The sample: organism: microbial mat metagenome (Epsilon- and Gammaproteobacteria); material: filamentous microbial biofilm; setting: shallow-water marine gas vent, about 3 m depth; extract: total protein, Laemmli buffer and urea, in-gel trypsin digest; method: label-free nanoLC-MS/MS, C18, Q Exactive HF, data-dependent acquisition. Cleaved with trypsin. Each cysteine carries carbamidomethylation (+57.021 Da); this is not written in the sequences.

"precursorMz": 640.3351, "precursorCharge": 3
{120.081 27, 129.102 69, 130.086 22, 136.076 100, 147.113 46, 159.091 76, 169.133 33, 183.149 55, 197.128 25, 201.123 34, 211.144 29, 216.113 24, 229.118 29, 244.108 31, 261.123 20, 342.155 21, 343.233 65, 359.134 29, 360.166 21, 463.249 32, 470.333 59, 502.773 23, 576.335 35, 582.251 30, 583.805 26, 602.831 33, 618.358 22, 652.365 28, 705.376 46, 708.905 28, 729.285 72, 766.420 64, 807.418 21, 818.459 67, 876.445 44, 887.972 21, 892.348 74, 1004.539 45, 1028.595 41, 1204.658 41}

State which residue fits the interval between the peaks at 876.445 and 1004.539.
It works out to 128.094, which fits lysine (K) (residue mass 128.095).

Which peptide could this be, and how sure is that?
GSGWDLVSIKEEGFAPVK
Confidence: 99%

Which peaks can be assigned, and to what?
- 159.091: imm(W)
- 129.102: y1-H2O
- 343.233: y3
- 766.420: y14++
- 147.113: y1
- 1004.539: y9
- 876.445: y8
- 1204.658: y11
- 602.831: y11++
- 359.134: internal-GWD
- 652.365: y12++
- 708.905: y13++
- 120.081: imm(F)
- 502.773: y9++
- 618.358: y6
- 130.086: y1-NH3
- 887.972: y16++
Likely also present: DHLTDM(+15.99)YPILELGTSAK (3+, m/z 640.65): y5 463.249, y6 576.335, b5 582.251, y7 705.376, b6 729.285, y8 818.459, b7 892.348, y10 1028.595